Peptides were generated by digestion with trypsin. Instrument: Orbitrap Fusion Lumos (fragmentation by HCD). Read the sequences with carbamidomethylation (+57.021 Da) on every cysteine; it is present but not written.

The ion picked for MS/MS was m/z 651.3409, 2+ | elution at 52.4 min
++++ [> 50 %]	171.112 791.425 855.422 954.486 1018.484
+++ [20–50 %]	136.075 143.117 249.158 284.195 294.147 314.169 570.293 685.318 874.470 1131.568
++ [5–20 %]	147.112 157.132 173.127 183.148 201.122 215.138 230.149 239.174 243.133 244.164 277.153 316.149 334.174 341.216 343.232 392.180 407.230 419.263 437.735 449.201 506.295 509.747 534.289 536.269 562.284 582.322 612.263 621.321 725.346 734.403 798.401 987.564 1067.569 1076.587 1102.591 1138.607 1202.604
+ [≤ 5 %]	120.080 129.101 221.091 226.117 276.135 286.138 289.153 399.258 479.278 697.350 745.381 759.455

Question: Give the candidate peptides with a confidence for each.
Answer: VALYGIDYLM[+15.9949]K
P(correct): 99%

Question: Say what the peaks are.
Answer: 147.112: y1, 294.147: y2, 407.230: y3, 570.293: y4, 685.318: y5, 798.401: y6, 855.422: y7, 1018.484: y8, 509.747: y8++, 1131.568: y9, 1202.604: y10, 171.112: b2, 284.195: b3, 129.101: y1-H2O, 230.149: y2-CH4SO, 276.135: y2-H2O, 343.232: y3-CH4SO, 506.295: y4-CH4SO, 621.321: y5-CH4SO, 734.403: y6-CH4SO, 791.425: y7-CH4SO, 954.486: y8-CH4SO, 1067.569: y9-CH4SO, 1138.607: y10-CH4SO, 143.117: a2, 221.091: internal YG, 249.158: internal LY-CO, 277.153: internal LY, 286.138: internal GID, 334.174: internal LYG, 392.180: internal IDY, 449.201: internal YGID, 136.075: immonium Y

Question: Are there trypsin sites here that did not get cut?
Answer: No missed cleavages.

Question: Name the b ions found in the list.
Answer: b2 and b3.